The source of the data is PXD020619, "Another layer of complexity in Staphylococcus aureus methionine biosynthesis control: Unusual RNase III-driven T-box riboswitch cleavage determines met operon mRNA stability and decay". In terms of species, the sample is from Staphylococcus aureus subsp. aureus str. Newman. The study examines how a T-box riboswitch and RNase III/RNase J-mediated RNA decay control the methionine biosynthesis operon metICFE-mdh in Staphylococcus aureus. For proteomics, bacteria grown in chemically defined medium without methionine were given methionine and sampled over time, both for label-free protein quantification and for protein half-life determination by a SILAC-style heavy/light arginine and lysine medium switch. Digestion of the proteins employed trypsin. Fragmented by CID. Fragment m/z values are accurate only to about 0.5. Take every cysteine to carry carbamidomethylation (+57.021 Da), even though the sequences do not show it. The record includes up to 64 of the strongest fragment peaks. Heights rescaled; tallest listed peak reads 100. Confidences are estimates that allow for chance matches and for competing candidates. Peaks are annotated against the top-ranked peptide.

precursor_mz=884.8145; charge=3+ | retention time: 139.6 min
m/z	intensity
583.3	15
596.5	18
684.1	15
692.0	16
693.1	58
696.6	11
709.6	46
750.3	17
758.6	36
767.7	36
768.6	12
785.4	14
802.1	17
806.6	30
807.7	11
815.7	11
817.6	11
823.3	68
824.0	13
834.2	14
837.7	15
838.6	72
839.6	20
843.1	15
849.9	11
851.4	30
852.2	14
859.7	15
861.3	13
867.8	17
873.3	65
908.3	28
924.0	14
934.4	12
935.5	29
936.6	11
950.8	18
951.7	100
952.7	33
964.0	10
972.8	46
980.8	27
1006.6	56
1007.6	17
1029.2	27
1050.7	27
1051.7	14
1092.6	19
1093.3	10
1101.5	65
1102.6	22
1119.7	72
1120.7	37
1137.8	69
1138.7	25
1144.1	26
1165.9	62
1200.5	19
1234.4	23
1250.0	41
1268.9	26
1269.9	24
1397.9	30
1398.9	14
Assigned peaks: 596.5 is y5, 709.6 is y6 +L, 838.6 is y7 +E, 951.7 is y8 +L, 1050.7 is y9 +V, 1137.8 is y10 +S, 1268.9 is y11 +M, 1397.9 is y12 +E, 767.7 is y13²⁺ +K[Label:13C(6)15N(2)], 824.0 is y14²⁺ +I, 859.7 is y15²⁺ +A, 924.0 is y16²⁺ +E, 980.8 is y17²⁺ +I, 1101.5 is y19²⁺ +QI, 1165.9 is y20²⁺ +E, 1234.4 is y21²⁺ +H, 806.6 is b7, 935.5 is b8 +E, 1006.6 is b9 +A, 1119.7 is b10 +I, 693.1 is b12²⁺ +K[Label:13C(6)15N(2)]E, 758.6 is b13²⁺ +M, 802.1 is b14²⁺ +S, 851.4 is b15²⁺ +V, 908.3 is b16²⁺ +L, 972.8 is b17²⁺ +E, 1029.2 is b18²⁺ +L, 1200.5 is b21²⁺ +NDL, 1250.0 is b22²⁺ +V, 684.1 is b12-H2O²⁺, 807.7 is b7 13C, 839.6 is y7 13C, 936.6 is b8 13C, 952.7 is y8 13C, 1007.6 is b9 13C, 1051.7 is y9 13C, 1120.7 is b10 13C, 1138.7 is y10 13C, 1269.9 is y11 13C, 1398.9 is y12 13C
Assignment: ANHEQIIEAIK[Label:13C(6)15N(2)]EMSVLELNDLVK[Label:13C(6)15N(2)], probability 99%
Precursor error: +1.6 ppm | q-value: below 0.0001 | Measured neutral mass: 2651.422 Da | Order taken from the database: A1-N2, Q5-I6, N19-L21